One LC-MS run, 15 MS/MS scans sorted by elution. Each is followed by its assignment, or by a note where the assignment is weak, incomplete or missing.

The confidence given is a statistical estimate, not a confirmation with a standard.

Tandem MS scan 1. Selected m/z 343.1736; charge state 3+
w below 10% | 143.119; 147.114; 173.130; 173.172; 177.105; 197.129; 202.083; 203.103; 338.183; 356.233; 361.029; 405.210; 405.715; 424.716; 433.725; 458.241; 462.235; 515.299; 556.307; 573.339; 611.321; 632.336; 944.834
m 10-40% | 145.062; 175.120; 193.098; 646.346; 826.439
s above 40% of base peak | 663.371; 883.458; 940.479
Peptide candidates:
1. SGGYGFGR[Methyl]GR [0.80]
2. something else [0.20]
Identified fragments:
145.062: b2
175.120: y1
202.083: b3
405.210: y7-NH3^2+
462.235: y9-NH3^2+
646.346: y6-NH3
663.371: y6
826.439: y7
883.458: y8
940.479: y9

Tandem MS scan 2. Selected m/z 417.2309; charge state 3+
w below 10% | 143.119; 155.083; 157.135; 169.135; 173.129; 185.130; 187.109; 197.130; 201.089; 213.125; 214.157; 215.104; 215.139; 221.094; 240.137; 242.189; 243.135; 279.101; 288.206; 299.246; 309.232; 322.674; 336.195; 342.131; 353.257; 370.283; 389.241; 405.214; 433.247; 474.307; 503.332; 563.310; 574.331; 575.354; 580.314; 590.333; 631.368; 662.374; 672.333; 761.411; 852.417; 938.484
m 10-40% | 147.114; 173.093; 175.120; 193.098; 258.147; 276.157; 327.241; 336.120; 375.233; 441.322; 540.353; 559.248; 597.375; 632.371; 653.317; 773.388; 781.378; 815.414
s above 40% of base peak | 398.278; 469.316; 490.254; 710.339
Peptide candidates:
1. K[Methyl]ALAAAGYDVEK [0.90]
Precursor error: -0.4 ppm
Order not fixed by the main ion series: K1-A2, D9-V10
Identified fragments:
147.114: y1
157.135: int AL-CO
185.130: int AL
187.109: int DV-CO
193.098: int GY-CO
197.130: b2-NH3
214.157: b2
215.104: int DV
221.094: int GY
258.147: y2-H2O
276.157: y2
279.101: int YD
299.246: a3
309.232: b3-H2O
327.241: b3
336.120: int GYD
370.283: a4
398.278: b4
441.322: a5
469.316: b5
490.254: y4
540.353: b6
597.375: b7
653.317: y5
710.339: y6
781.378: y7
852.417: y8

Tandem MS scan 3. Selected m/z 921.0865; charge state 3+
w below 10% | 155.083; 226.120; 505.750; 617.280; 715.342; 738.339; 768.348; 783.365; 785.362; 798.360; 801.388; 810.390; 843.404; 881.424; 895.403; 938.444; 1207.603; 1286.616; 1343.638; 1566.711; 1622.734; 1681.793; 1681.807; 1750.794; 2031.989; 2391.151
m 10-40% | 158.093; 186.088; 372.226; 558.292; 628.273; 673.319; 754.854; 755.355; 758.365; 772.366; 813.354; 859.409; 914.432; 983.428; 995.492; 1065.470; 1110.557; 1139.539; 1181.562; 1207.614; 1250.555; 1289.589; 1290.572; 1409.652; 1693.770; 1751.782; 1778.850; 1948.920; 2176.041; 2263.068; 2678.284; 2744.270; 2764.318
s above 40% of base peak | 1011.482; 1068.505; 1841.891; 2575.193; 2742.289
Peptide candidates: unidentified

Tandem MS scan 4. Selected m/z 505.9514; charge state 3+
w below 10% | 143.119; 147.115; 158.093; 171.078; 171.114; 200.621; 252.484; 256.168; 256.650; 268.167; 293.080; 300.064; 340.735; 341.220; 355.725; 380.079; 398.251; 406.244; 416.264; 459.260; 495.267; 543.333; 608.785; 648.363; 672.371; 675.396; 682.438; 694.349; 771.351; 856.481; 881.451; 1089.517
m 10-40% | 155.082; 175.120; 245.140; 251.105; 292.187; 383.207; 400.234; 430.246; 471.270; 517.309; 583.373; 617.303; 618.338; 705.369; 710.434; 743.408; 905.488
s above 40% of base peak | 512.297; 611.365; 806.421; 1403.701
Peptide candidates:
1. RIQNVVTSFAPQR [0.99]
Precursor error: +0.4 ppm
Order not fixed by the main ion series: R1-Q3, P11-Q12
Identified fragments:
158.093: y1-NH3
175.120: y1
200.621: y3^2+
256.650: b4^2+
355.725: b6^2+
383.207: y3-NH3
398.251: b3
400.234: y3
406.244: b7^2+
471.270: y4
495.267: b4-NH3
512.297: b4
583.373: a5
611.365: b5
618.338: y5
682.438: a6
705.369: y6
710.434: b6
806.421: y7
905.488: y8

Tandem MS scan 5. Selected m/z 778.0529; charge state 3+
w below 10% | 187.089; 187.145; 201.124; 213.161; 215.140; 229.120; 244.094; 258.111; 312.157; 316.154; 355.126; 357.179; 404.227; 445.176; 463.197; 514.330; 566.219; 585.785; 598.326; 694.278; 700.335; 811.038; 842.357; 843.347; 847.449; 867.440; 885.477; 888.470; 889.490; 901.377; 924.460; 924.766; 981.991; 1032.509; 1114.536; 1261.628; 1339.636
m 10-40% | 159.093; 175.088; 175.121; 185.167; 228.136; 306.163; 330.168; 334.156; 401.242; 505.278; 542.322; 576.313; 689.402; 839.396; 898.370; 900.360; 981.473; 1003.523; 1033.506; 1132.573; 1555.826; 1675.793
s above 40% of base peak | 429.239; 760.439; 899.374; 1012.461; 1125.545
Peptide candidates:
1. VQEQLSSLWEENQ[Deamidated]ALATQTR [0.85]
2. VQEQLSSLWEEN[Deamidated]QALATQTR [0.15]
Precursor error: +1.1 ppm
Order not fixed by the main ion series: V1-Q2, S6-L8, Q18-T19
Identified fragments (best match):
159.093: imm W
175.121: y1
228.136: b2
357.179: b3
401.242: int LSSL
404.227: y3
445.176: int WEE
505.278: y4
576.313: y5
598.326: b5
689.402: y6
760.439: y7
885.477: b8
889.490: y8
924.460: y16^2+
1003.523: y9
1132.573: y10
1261.628: y11

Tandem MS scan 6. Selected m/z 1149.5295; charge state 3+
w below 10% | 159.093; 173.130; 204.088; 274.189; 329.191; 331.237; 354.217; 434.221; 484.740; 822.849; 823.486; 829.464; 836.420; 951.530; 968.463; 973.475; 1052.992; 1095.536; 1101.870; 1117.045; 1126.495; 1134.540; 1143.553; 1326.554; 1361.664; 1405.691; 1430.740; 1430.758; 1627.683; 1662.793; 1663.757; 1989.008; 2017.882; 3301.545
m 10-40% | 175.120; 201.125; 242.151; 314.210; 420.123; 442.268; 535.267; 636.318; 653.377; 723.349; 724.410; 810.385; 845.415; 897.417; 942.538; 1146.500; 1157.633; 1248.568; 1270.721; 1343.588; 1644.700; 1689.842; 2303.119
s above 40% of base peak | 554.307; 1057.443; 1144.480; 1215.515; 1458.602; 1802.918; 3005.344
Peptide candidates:
1. SLLQPNK[Methyl]FGGTIC[Carbamidomethyl]SGDIWDQASC[Carbamidomethyl]SSSTTC[Carbamidomethyl]VR [0.80]
2. something else [0.20]
Identified fragments:
159.093: imm W
173.130: a2
175.120: y1
201.125: b2
242.151: int LQ
274.189: y2
314.210: b3
354.217: int PNK[Methyl]
420.123: int C[Carbamidomethyl]SGD
434.221: y3
442.268: b4
535.267: y4
636.318: y5
653.377: b6
723.349: y6
810.385: y7
822.849: y14^2+
836.420: b16-H2O^2+
845.415: b16^2+
897.417: y8
942.538: b8
1057.443: y9
1143.553: b21-NH3^2+
1144.480: y10
1157.633: b11
1215.515: y11
1270.721: b12
1326.554: y24^2+
1343.588: y12
1430.740: b13
1458.602: y13
1627.683: y14-NH3
1644.700: y14
1689.842: b16
1802.918: b17
1989.008: b18
2303.119: b21
3005.344: y27

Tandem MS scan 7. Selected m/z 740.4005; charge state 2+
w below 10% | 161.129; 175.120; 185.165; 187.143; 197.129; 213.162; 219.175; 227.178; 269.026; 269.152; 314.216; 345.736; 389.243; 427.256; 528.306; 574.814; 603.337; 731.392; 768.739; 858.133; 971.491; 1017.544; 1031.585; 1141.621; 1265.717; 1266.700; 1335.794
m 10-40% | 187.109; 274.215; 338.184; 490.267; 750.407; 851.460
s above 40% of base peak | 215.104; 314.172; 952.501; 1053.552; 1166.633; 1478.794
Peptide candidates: no peptide assigned

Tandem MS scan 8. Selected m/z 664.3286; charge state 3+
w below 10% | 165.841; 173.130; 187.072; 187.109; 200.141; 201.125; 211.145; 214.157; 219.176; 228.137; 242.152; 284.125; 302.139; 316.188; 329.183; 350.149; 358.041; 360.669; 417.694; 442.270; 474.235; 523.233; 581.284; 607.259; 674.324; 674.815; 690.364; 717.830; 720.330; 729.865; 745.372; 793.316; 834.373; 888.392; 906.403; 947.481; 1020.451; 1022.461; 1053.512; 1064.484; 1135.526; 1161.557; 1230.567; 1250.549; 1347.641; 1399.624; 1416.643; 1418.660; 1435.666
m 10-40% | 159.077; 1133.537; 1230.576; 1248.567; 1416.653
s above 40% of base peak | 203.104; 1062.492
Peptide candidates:
1. DAPDHQELNLDVSLQLPS [0.99]
Precursor error: -0.2 ppm
Order not fixed by the main ion series: D1-A2, D4-E7, L14-Q15, P17-S18
Identified fragments:
159.077: a2
173.130: int SL-CO
187.072: b2
187.109: int VS
200.141: int LN-CO
201.125: int SL
203.104: y2
211.145: int LP
214.157: int LQ-CO
228.137: int LN
242.152: int LQ
284.125: b3
302.139: int DVS
316.188: y3
329.183: int SLQ
350.149: int PDH
442.270: int SLQL
674.324: b12^2+
717.830: b13^2+
793.316: b7
888.392: b8-H2O
906.403: b8
1020.451: b9
1133.537: b10
1230.567: b11-H2O
1248.567: b11
1347.641: b12
1416.643: b13-H2O

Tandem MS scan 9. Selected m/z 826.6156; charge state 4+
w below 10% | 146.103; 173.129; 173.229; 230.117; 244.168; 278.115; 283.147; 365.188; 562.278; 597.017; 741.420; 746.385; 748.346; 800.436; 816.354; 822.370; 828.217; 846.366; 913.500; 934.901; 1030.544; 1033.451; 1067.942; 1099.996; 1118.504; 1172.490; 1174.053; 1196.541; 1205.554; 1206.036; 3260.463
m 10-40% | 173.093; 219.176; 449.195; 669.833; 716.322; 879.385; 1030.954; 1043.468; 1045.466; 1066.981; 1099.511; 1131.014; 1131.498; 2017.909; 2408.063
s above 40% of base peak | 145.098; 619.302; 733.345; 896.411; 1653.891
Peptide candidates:
1. TAGYGINILGM[Oxidation]DPLSTPFDNEFYNGLC[Carbamidomethyl]NR with a calcium ion in place of two protons (+37.947 Da) (unlocalised) [0.20]
2. TAGYGINILGMDP[Oxidation]LSTPFDNEFYNGLC[Carbamidomethyl]NR with a calcium ion in place of two protons (+37.947 Da) (unlocalised) [0.10]
3. TAGYGINILGMDPLSTP[Oxidation]FDNEFYNGLC[Carbamidomethyl]NR with a calcium ion in place of two protons (+37.947 Da); the site is not settled [0.10]
4. something else [0.60]
Identified fragments (best match):
145.098: a2
146.103: a2 M+1
173.093: b2
230.117: b3
278.115: int YN
449.195: y3
562.278: y4
619.302: y5
716.322: y6-NH3
733.345: y6
822.370: parent-NH3^4+
879.385: y7-NH3
896.411: y7
1043.468: y8
1172.490: y19^2+
2017.909: b19
2408.063: b22

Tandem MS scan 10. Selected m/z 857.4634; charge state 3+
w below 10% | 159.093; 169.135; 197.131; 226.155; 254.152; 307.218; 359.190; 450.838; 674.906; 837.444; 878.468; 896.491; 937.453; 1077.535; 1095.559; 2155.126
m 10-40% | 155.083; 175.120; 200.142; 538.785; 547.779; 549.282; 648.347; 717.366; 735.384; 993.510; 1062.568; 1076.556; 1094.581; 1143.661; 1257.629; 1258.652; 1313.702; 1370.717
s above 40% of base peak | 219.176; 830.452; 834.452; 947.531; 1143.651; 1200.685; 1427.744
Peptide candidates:
1. [Carbamidomethyl]-FRENLIYTYIGPVLVSVNPYR [0.35]
2. FRE[Carbamidomethyl]NLIYTYIGPVLVSVNPYR [0.15]
3. something else [0.50]
Identified fragments (best match):
155.083: int GP
169.135: int PV-CO
175.120: y1
197.131: int PV
254.152: int GPV
359.190: b5^2+
538.785: b8-H2O^2+
547.779: b8^2+
549.282: y4
648.347: y5
717.366: b5
735.384: y6
830.452: b6
834.452: y7
947.531: y8
993.510: b7
1076.556: b8-H2O
1077.535: b8-NH3
1094.581: b8
1143.651: y10
1200.685: y11
1257.629: b9
1370.717: b10
1427.744: b11

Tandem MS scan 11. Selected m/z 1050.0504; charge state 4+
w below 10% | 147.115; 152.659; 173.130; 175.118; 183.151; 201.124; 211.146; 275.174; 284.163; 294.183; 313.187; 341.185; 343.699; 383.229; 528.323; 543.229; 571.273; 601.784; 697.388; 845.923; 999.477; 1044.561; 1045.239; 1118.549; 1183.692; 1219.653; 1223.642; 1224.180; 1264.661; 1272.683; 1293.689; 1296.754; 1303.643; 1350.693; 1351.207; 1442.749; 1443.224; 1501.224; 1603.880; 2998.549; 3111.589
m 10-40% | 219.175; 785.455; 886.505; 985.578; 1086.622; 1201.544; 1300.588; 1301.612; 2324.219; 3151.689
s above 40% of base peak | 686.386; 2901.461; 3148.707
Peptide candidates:
1. VTTVASHTSDSDVPSGVTE[Methyl]VVVK[Methyl]LFDSDPITVTVPVEVSR [0.15]
2. VTTVASHTSDSDVPSGVTEVVVK[Methyl]LFD[Methyl]SDPITVTVPVEVSR [0.10]
3. VTTVASHTSDSDVPSGVTEVVVK[Methyl]LFDSD[Methyl]PITVTVPVEVSR [0.10]
4. something else [0.65]
Identified fragments (best match):
173.130: a2
175.118: y1
183.151: int PI-CO
201.124: b2
211.146: int PI
284.163: b3-H2O
341.185: int VPSG
343.699: y6^2+
383.229: b4-H2O
686.386: y6
697.388: y13-H2O^2+
785.455: y7
886.505: y8
985.578: y9
999.477: b10
1086.622: y10
1201.544: b12
1296.754: y12
1300.588: b13
2324.219: b23
2901.461: b28
2998.549: b29
3111.589: b30

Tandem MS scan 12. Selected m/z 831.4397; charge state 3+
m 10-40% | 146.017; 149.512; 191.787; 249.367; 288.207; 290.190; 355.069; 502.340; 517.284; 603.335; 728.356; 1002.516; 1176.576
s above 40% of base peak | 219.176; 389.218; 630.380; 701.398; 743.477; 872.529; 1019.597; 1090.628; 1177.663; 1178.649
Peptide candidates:
1. [Carbamidomethyl]-LFAQLAGEDAEISAFELQTILR [0.40]
2. something else [0.60]
Identified fragments:
288.207: y2
290.190: a2
389.218: b3
502.340: y4
517.284: b4
701.398: b6
743.477: y6
872.529: y7
1019.597: y8
1090.628: y9
1177.663: y10

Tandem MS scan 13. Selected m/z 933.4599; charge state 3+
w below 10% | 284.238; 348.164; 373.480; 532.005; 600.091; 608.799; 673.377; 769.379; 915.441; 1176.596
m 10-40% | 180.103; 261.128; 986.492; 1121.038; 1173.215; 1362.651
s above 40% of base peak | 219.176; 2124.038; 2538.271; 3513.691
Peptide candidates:
1. IM[Oxidation]SLVDPNH[Carbamidomethyl]SGLVTFQAFIDFMSR [0.35]
2. something else [0.65]
Identified fragments:
261.128: b2
348.164: b3
769.379: b14^2+
915.441: y7
986.492: y8
1121.038: b20-H2O^2+
1362.651: y11
2124.038: y18
2538.271: y22

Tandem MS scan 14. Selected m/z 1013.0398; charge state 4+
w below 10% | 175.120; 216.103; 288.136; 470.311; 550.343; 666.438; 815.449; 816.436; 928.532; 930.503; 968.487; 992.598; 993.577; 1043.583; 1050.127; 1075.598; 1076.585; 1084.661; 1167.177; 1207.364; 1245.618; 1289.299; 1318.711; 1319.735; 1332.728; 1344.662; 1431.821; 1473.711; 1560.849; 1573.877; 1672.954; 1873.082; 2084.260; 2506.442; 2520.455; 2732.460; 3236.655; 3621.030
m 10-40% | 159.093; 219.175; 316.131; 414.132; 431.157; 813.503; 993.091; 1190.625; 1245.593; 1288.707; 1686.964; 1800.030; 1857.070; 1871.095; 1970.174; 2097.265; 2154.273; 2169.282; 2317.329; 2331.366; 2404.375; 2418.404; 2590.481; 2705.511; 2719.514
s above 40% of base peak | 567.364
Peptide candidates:
1. WEDPGK[Methyl]QLYNVEATSYALLALLQLKDFDFVPPVVR [0.85]
2. something else [0.15]
Precursor error: -1.2 ppm
Order not fixed by the main ion series: W1-E2, P4-L8, Y9-N10, A13-T14, A17-L18, A20-L21, L22-Q23, P32-V34
Identified fragments:
159.093: imm W
175.120: y1
288.136: a2
316.131: b2
431.157: b3
470.311: y4
550.343: y5-NH3
567.364: y5
666.438: y6
813.503: y7
928.532: y8
968.487: b8
1075.598: y9
1190.625: y10
1245.593: b10
1318.711: y11
1344.662: b11
1431.821: y12
1473.711: b12
1672.954: y14
1857.070: y16
1970.174: y17
2154.273: y19
2317.329: y20
2404.375: y21
2705.511: y24
3236.655: b28

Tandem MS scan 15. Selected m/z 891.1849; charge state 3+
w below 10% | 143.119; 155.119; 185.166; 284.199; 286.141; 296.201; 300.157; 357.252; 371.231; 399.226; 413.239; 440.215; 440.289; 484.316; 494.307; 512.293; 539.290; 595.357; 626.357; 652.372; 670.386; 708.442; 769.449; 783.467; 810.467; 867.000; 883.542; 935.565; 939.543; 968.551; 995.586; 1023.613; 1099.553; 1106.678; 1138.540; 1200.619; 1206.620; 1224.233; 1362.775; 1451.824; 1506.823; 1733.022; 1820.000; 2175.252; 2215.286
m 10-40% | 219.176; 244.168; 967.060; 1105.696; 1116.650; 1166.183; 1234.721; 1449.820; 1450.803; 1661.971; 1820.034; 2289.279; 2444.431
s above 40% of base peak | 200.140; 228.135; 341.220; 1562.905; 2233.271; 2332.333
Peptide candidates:
1. [Carbamidomethyl]-GLLVGEILSAVLSQEGINILTHLPK [0.65]
2. something else [0.35]
Identified fragments:
200.140: a2
228.135: b2
244.168: y2
284.199: int AVL
286.141: int VGE
300.157: int GEI
341.220: b3
357.252: y3
371.231: int LSAV
399.226: int LVGE
413.239: int GEIL
440.289: b4
494.307: y4
595.357: y5
626.357: b6
708.442: y6
867.000: y16^2+
935.565: y8
939.543: b9
967.060: y18^2+
1023.613: y19^2+
1105.696: y10
1116.650: y21^2+
1166.183: y22^2+
1234.721: y11
1362.775: y12
1449.820: y13
1562.905: y14
1661.971: y15
1733.022: y16
1820.034: y17
2175.252: y20
2215.286: y21-NH3
2444.431: y23

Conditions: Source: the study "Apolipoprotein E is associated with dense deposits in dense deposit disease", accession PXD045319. The biological source of the sample is Homo sapiens. Sample conditions: material: laser-microdissected glomeruli (FFPE kidney biopsy); clinical group: dense deposit disease. The protease here was trypsin.